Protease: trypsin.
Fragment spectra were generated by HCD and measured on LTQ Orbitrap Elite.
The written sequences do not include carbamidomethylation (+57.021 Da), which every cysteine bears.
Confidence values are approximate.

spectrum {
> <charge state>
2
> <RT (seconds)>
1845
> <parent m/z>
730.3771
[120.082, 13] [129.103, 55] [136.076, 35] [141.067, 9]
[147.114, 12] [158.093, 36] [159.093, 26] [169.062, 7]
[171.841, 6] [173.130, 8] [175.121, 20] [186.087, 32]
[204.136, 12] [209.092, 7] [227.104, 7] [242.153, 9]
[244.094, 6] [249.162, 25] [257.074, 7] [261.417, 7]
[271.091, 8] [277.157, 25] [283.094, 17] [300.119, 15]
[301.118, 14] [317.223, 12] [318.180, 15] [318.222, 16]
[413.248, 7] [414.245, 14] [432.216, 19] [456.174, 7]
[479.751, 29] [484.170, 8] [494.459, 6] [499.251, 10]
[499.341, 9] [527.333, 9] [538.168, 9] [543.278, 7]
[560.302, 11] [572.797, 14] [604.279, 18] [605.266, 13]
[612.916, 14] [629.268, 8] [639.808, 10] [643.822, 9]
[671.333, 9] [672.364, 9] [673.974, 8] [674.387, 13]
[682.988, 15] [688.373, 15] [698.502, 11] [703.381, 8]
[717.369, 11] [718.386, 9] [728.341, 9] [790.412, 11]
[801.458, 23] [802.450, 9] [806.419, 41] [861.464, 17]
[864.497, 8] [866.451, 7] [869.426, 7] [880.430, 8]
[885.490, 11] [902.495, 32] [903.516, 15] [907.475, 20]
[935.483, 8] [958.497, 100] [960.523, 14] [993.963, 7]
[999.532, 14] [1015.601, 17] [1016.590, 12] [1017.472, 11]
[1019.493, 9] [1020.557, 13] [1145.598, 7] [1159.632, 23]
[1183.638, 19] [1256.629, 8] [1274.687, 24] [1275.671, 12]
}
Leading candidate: NADGSLTLQLENGK (prob. 0.99)
Modified residues: none | Formula: C60H102N18O24 | Error: +5.6 ppm | Explained intensity: 27% | Bond coverage: 10 of 13 | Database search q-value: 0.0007 | Residues whose order the peaks leave open: N1-A2, G4-S5, L10-E11
Marked peaks: y1-H2O at 129.10, y1 at 147.11, a2 at 158.09, b2-NH3 at 169.06, b2 at 186.09, y2 at 204.14, b3 at 301.12, y3 at 318.18, y5-NH3 at 543.28, y5 at 560.30, y6-NH3 at 671.33, y6 at 688.37, y7 at 801.46, y8-NH3 at 885.49, y8 at 902.50, y9 at 1015.60, y11 at 1159.63, b12 at 1256.63, y12 at 1274.69